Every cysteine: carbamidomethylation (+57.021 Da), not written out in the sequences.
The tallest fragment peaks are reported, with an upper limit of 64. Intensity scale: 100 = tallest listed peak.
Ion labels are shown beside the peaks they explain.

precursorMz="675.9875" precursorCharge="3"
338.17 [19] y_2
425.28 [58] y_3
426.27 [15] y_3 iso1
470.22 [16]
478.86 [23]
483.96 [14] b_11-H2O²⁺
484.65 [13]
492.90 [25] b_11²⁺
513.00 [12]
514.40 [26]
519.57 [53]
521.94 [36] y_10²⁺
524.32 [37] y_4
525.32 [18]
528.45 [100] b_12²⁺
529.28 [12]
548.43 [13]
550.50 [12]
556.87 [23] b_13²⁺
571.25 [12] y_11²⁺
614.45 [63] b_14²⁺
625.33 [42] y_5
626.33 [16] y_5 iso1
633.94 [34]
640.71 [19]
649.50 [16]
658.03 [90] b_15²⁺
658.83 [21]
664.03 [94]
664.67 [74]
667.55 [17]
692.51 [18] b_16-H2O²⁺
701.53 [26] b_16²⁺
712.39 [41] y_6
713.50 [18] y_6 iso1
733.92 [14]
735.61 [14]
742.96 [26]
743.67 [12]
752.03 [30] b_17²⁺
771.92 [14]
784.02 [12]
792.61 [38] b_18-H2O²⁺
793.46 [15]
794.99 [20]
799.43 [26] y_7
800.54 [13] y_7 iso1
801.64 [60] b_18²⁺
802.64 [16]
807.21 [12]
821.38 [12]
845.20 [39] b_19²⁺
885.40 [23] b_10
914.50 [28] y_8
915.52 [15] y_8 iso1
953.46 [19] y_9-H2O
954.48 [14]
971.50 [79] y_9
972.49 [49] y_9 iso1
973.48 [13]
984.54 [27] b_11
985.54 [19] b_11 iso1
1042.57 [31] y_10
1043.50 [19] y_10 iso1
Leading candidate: GGN[+0.9840]GNGKDLAVAGDSSTVSYR (possible); or GGNGN[+0.9840]GKDLAVAGDSSTVSYR (possible)
Too few site-determining ions to place the modification firmly.
From protein: CoA carboxyltransferase N-terminal domain-containing protein (CHLRE_12g484000v5, A0A2K3D1L8) | Residues: 360-380 | Species: Chlamydomonas reinhardtii

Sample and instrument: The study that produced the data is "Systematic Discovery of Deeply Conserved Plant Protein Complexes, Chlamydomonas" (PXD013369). Organism(s): Chlamydomonas reinhardtii. Sample details: run type: fraction series; strain: UTEX 2337 (cell wall-less); material: whole cells; extract: nuclear extract (CelLytic PN kit); method: size exclusion fractionation (BioSep-SEC-s4000), Orbitrap Fusion; fraction: 27. The sample was digested using trypsin. The fragment scans are low resolution (about ±0.5 m/z).